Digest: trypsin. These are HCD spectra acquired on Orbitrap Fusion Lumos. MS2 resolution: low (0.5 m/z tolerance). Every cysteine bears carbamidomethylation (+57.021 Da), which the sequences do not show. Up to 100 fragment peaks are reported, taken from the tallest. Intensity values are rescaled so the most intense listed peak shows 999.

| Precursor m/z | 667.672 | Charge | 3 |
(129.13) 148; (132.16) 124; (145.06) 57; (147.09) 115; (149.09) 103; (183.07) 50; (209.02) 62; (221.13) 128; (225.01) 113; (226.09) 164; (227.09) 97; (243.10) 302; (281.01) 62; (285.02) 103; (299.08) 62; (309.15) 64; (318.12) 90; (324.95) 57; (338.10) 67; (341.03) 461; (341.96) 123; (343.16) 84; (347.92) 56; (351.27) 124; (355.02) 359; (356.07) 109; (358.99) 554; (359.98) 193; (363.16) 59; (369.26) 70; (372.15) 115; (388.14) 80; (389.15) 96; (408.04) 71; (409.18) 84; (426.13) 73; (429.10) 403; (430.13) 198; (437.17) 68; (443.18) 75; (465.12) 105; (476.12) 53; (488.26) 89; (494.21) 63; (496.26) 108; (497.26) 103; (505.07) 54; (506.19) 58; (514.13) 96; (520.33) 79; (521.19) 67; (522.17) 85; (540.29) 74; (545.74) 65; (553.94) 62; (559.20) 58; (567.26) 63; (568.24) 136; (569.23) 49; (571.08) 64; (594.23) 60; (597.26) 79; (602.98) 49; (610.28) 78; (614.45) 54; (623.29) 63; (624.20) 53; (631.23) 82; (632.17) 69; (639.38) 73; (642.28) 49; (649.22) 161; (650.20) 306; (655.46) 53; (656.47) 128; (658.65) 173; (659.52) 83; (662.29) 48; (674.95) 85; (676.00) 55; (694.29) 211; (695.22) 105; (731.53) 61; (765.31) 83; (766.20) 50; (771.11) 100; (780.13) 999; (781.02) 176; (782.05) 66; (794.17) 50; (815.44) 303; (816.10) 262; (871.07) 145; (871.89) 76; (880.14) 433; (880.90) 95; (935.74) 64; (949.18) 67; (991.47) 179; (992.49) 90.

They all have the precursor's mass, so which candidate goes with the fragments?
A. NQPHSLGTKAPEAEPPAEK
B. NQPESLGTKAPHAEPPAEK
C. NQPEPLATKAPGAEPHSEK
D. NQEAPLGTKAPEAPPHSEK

D
Ion matches (b and y): 4 for A, 6 for B, 9 for C and 20 for D.

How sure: almost certain
Ion assignments: y1 147.09 | y3 363.16 | y5 597.26 | y6 694.29 | y7 765.31 | y9 991.47 | y9²⁺ 496.26 | y13²⁺ 674.95 | y14²⁺ 731.53 | y15²⁺ 780.13 | y16²⁺ 815.44 | y17²⁺ 880.14 | b2 243.10 | b3 372.15 | b4 443.18 | b5 540.29 | y1-H2O 129.13 | b2-H2O 225.01 | b2-NH3 226.09 | b4-NH3 426.13 | b5-H2O 522.17 | y10³⁺ or b3-NH3 355.02 | y6 13C 695.22 | y7 13C 766.20 | y9 13C 992.49